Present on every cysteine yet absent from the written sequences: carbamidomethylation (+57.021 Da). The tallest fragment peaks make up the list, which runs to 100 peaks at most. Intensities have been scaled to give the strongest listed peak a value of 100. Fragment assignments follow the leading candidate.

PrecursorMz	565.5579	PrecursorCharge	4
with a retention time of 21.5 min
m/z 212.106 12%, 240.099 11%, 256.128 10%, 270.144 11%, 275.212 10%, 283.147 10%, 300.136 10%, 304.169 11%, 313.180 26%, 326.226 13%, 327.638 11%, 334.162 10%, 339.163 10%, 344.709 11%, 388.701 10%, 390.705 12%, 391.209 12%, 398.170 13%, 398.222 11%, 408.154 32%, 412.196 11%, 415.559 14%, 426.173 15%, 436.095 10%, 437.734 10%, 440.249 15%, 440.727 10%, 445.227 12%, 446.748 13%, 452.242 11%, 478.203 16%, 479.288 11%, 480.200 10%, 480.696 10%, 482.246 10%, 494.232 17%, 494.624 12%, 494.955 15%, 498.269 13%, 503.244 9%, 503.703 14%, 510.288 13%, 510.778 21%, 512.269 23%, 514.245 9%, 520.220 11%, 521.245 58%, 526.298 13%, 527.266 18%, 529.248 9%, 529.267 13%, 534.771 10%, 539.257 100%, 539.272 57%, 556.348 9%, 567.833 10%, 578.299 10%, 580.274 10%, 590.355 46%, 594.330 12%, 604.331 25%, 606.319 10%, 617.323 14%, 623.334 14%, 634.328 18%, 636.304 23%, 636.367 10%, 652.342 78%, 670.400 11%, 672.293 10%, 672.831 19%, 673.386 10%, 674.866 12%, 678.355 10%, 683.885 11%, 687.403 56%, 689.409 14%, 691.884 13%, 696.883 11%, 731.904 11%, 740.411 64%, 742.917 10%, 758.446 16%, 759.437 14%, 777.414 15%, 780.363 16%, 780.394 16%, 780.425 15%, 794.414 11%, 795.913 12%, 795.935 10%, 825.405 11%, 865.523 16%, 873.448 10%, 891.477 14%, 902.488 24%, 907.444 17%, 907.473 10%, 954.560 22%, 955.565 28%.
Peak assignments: 590.355 y6, 687.403 y7, 758.446 y8, 954.560 y10, 691.884 y14^2, 740.411 y15^2, 539.257 b5, 652.342 b6, 780.394 b7, 390.705 b7^2, 731.904 y15-17^2, 795.935 y16-17^2, 521.245 b5-18, 634.328 b6-18, 580.274 b11-18^2, 256.128 int(APS), 398.170 int(PNGE), 426.173 int(SHNS)
Candidates:
1. ISHNSLQPNGEKPVAPSAITAK: fairly confident, 90%
Molecular formula: C98H163N29O32
Calculated mass: 2258.2019 Da
Precursor mass error: +0.3 ppm
Organism: Brucella abortus
Precursor neutral mass: 2258.202 Da

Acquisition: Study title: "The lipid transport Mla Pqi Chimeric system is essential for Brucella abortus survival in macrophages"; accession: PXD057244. Sample origin: Brucella abortus. Conditions of this sample: material: cell lysate; extract: Strep-tag affinity pull-down of MpcA (MagStrep XT beads). Digested with trypsin. These spectra were measured on timsTOF Pro.